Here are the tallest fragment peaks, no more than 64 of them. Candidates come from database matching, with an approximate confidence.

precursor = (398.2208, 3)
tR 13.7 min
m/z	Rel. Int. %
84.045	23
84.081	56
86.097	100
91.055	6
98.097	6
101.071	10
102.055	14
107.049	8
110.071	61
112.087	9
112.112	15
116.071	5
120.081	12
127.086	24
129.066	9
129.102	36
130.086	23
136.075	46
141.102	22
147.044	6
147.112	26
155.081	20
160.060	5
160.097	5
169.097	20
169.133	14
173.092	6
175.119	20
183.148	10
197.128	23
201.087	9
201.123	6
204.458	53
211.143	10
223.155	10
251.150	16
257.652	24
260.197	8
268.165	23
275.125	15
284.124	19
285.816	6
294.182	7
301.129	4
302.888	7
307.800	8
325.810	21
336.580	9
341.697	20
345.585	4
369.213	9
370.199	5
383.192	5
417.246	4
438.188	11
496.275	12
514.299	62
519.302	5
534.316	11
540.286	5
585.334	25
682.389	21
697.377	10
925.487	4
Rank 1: [+26.0157]-IGAEVYHHLK [moderate, 70%]; something unlisted [very low, 30%]
Observed mass: 1191.641 Da
Marked peaks: 84.045 imm. E-18 | 84.081 imm. K-17 | 86.097 imm. L/I | 102.055 imm. E | 110.071 imm. H | 112.112 a1 | 129.102 y1-18 | 130.086 y1-17 | 136.075 imm. Y | 147.112 y1 | 169.133 a2 | 197.128 b2 | 260.197 y2 | 268.165 b3 | 438.188 internal-YHH | 496.275 b5 | 534.316 y4 | 697.377 y5 | 925.487 y7

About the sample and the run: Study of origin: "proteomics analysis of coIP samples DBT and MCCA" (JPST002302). Organism(s): Mus musculus. The sample: treatment: IgG control pull-down. The proteins were cleaved with trypsin. Fragmentation by HCD; spectra measured on Q Exactive.